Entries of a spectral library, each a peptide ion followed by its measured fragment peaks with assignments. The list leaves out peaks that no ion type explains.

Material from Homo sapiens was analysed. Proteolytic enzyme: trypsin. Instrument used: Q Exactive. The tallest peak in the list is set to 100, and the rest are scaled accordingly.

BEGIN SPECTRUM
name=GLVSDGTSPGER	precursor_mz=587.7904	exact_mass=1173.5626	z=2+
| Ion m/z | RelativeIntensity | assignment |
| ----- | ----- | ----- |
| 143.118 | 24 | a_2 |
| 171.112 | 31 | b_2 |
| 175.119 | 19 | y_1 |
| 187.107 | 12 | int. VS |
| 270.181 | 11 | b_3 |
| 284.123 | 7 | int. PGE |
| 441.207 | 9 | y_4-NH3 |
| 458.234 | 24 | y_4 |
| 545.269 | 18 | y_5 |
| 646.319 | 11 | y_6 |
| 703.332 | 54 | y_7 |
| 818.365 | 29 | y_8 |
| 887.387 | 12 | y_9-H2O |
| 888.375 | 8 | y_9-NH3 |
| 905.392 | 100 | y_9 |
| 1004.461 | 15 | y_10 |
END SPECTRUM
Match confidence: 99%

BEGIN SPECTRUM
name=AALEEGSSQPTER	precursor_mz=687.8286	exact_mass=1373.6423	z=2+
| Ion m/z | RelativeIntensity | assignment |
| ----- | ----- | ----- |
| 143.081 | 13 | b_2 |
| 175.119 | 21 | y_1 |
| 215.139 | 19 | int. LE-CO |
| 243.133 | 36 | int. LE |
| 256.165 | 33 | b_3 |
| 485.235 | 10 | y_4-NH3 |
| 502.261 | 84 | y_4 |
| 630.317 | 16 | y_5 |
| 717.351 | 30 | y_6 |
| 804.388 | 27 | y_7 |
| 861.403 | 100 | y_8 |
| 990.448 | 83 | y_9 |
| 1119.492 | 46 | y_10 |
END SPECTRUM
Match confidence: 99%

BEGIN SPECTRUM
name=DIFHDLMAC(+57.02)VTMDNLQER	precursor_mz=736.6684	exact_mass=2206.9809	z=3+
| Ion m/z | RelativeIntensity | assignment |
| ----- | ----- | ----- |
| 175.118 | 58 | y_1 |
| 201.123 | 36 | a_2 |
| 229.118 | 19 | b_2 |
| 628.269 | 30 | b_5 |
| 659.343 | 63 | y_5 |
| 741.351 | 53 | b_6 |
| 774.371 | 95 | y_6 |
| 872.387 | 54 | b_7 |
| 905.407 | 64 | y_7 |
| 943.426 | 71 | b_8 |
| 1006.457 | 100 | y_8 |
| 1103.454 | 31 | b_9 |
| 1105.514 | 22 | y_9 |
END SPECTRUM
Match confidence: 99%

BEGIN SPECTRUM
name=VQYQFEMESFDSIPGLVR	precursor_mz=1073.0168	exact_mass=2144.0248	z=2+
| Ion m/z | RelativeIntensity | assignment |
| ----- | ----- | ----- |
| 175.119 | 21 | y_1 |
| 201.123 | 7 | int. SI |
| 211.107 | 11 | b_2-NH3 |
| 228.133 | 46 | b_2 |
| 277.117 | 7 | int. FE |
| 292.128 | 23 | int. QY |
| 391.196 | 10 | b_3 |
| 524.318 | 8 | y_5-NH3 |
| 541.344 | 100 | y_5 |
| 654.431 | 9 | y_6 |
| 741.460 | 32 | y_7 |
| 1003.562 | 18 | y_9 |
| 1090.583 | 30 | y_10 |
| 1219.618 | 20 | y_11 |
| 1350.669 | 23 | y_12 |
| 1479.726 | 23 | y_13 |
| 1626.778 | 31 | y_14 |
| 1627.775 | 33 | y_14 13C |
| 1754.827 | 9 | y_15 |
| 1917.910 | 10 | y_16 |
END SPECTRUM
Match confidence: 99%